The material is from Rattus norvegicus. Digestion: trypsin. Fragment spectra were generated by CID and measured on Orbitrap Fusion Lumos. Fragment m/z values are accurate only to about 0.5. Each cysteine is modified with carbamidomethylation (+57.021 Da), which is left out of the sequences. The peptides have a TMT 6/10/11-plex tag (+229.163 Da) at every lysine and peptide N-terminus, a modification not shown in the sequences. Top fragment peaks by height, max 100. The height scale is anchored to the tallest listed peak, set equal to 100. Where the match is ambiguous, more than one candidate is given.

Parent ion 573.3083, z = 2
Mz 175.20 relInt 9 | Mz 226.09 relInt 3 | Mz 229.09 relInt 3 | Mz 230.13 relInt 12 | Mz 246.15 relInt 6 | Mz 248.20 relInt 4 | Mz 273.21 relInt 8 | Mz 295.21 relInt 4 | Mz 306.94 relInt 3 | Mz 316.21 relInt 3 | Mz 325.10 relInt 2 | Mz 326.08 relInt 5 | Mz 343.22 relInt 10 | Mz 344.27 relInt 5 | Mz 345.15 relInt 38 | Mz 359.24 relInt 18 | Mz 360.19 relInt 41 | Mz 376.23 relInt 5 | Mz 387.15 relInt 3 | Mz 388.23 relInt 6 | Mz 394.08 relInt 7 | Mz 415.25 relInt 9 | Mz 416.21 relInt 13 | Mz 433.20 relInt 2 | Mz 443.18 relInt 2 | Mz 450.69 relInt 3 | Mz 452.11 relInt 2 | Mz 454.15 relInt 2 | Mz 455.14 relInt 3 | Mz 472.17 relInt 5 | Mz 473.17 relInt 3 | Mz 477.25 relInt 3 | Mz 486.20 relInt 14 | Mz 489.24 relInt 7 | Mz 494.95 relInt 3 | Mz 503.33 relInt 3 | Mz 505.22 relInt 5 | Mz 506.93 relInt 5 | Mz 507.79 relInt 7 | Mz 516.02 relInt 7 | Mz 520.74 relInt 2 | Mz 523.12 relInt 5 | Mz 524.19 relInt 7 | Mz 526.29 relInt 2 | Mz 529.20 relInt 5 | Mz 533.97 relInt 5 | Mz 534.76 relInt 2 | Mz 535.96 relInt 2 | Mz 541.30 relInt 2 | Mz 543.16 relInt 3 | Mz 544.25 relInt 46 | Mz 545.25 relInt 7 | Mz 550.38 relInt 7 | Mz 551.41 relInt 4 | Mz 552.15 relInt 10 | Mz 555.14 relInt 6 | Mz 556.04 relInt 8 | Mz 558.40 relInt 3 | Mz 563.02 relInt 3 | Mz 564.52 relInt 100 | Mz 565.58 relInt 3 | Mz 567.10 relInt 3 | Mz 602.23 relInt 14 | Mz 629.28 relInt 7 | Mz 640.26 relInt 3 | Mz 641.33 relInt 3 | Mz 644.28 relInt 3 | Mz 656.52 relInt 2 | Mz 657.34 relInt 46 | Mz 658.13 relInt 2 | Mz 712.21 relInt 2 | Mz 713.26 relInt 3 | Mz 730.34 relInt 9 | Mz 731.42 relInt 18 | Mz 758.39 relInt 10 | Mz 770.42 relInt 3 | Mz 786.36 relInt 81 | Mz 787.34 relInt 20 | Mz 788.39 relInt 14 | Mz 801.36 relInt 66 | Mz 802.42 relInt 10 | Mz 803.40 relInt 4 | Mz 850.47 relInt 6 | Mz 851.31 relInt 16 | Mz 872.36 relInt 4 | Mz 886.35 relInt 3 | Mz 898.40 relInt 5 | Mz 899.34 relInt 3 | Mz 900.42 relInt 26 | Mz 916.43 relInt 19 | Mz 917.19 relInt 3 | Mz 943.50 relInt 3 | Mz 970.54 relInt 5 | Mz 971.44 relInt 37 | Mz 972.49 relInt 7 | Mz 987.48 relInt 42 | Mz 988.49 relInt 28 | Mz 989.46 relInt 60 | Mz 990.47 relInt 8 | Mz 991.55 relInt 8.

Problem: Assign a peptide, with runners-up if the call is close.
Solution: {"DAQIENAR": "firm, 99%"}

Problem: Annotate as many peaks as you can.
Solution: y1 175.20, y2-NH3 229.09, y2 246.15, y3-NH3 343.22, b1 345.15, y3 360.19, a2 388.23, b2 416.21, y4-NH3 472.17, y4 489.24, b3-H2O 526.29, b3 544.25, b3 13C 545.25, parent-H2O++ 564.52, y5 602.23, b4 657.34, y6 730.34, a5 758.39, b5 786.36, b5 13C 787.34, y7 801.36, y7 13C 802.42, b6 900.42, b7 971.44, b7 13C 972.49

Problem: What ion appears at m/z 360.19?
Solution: At m/z 360.19 the ion is y3, which denotes the last 3 residues (NAR), charge 1+.